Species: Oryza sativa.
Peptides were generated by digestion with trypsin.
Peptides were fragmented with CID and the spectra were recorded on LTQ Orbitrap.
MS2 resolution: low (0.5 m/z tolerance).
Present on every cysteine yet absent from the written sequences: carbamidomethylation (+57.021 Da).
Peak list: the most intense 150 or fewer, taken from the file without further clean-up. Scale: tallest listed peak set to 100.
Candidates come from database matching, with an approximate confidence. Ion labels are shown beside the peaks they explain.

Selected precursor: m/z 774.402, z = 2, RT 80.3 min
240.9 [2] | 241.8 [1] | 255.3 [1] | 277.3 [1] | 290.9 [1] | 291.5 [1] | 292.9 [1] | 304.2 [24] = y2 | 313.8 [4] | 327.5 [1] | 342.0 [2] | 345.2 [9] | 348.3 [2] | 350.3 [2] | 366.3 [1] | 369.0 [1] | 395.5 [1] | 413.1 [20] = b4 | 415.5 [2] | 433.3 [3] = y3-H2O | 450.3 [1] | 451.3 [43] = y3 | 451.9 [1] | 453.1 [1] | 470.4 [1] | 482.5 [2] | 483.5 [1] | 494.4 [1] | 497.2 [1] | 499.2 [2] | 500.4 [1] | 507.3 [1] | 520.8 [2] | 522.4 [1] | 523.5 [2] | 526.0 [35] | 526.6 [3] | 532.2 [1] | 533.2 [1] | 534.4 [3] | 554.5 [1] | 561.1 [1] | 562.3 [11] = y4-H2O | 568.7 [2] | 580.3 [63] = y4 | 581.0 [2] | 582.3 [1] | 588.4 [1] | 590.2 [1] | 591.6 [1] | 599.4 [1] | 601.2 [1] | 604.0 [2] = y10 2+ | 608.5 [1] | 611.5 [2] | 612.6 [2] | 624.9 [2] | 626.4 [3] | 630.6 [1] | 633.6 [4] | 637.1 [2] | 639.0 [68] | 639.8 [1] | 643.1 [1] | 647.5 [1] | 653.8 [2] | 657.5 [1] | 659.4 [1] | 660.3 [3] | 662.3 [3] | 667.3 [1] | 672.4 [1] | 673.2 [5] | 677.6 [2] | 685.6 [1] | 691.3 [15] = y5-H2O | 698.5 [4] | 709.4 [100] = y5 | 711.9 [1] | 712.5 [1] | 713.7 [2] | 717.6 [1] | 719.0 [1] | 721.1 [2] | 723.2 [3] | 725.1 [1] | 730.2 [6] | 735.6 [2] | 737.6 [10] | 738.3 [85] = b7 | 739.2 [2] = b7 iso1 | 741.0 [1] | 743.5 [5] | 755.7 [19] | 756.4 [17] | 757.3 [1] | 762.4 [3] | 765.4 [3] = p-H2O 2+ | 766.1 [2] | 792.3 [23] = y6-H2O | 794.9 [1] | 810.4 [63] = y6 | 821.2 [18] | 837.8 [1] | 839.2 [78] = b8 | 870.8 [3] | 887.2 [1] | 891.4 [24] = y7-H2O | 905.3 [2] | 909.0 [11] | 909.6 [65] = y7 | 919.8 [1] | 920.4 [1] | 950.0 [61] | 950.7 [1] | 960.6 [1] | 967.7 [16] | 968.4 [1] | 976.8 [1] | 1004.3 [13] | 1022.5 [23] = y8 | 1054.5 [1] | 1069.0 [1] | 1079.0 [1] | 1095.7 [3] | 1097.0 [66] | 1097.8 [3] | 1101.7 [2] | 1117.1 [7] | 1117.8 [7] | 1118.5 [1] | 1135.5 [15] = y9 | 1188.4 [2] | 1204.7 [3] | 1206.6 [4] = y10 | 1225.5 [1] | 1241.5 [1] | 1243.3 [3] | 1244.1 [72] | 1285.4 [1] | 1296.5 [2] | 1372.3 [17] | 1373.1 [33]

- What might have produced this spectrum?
  [+42.0106]-ADIALLVTEEFER
Est. probability: 99%

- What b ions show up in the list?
  b4, b7 and b8.

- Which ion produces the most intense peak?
  You are looking at y5 at m/z 709.4, which corresponds to the last 5 residues (EEFER), charge 1+.

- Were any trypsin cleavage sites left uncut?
  No site was missed.